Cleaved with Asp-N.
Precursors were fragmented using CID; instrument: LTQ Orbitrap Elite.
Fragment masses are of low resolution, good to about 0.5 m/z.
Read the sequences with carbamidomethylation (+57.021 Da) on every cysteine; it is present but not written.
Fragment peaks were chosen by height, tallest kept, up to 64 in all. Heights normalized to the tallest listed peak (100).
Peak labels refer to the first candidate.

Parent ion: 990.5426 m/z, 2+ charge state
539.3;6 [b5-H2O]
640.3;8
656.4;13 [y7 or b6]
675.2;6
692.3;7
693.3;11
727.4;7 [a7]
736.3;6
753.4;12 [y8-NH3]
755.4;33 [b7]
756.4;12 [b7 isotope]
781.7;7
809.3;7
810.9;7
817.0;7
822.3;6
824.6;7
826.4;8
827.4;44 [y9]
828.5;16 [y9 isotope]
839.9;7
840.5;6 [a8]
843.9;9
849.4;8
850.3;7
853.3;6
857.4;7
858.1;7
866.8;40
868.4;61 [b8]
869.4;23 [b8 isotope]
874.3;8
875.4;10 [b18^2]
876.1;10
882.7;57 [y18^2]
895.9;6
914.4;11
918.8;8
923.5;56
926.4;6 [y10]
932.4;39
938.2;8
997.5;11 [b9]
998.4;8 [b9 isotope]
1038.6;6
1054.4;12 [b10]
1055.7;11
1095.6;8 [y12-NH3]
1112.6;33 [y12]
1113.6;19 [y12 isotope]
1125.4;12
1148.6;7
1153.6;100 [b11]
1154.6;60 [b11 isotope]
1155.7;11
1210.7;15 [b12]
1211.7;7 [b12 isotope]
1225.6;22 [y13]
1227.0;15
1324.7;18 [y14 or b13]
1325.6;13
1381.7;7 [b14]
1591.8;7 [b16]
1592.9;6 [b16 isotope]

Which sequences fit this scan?
DTPSRVVIEGVGNGPLSALV
Match confidence: firm, 99%
Runners-up: none in contention

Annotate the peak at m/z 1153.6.
The identity of the m/z 1153.6 peak is b11: the first 11 residues (DTPSRVVIEGV), charge 1+.

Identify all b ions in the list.
b7, b8, b9, b10, b11, b12, b14, b16 and b18.

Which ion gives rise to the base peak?
m/z 1153.6 is labelled b11, which refers to the first 11 residues (DTPSRVVIEGV), charge 1+.

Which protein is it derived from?
2-isopropylmalate synthase (leu3, O59736), residues 493 to 512.